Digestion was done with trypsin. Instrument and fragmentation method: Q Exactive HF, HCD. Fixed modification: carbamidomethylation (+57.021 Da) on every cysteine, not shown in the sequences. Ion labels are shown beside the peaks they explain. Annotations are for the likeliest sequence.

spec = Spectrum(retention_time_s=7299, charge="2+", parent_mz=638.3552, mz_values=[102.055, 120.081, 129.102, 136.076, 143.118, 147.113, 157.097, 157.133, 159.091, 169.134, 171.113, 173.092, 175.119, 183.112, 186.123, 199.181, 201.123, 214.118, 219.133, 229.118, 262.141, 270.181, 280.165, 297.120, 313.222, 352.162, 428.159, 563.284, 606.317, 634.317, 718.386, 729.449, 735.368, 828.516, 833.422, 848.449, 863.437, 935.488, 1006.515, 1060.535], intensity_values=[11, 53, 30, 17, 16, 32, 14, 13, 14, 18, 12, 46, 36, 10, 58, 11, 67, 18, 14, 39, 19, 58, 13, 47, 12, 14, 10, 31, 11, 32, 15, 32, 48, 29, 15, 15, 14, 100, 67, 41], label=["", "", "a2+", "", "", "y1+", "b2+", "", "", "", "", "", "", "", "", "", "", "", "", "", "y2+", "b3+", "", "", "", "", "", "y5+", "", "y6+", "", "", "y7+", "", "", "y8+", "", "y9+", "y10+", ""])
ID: VGLASLTAGMLDK
Certainty: 99%
Mods: none
Calculated mass: 1274.6904 Da
Precursor mass error: +4.2 ppm
Matched intensity: 39%
Bonds covered: 9 of 12
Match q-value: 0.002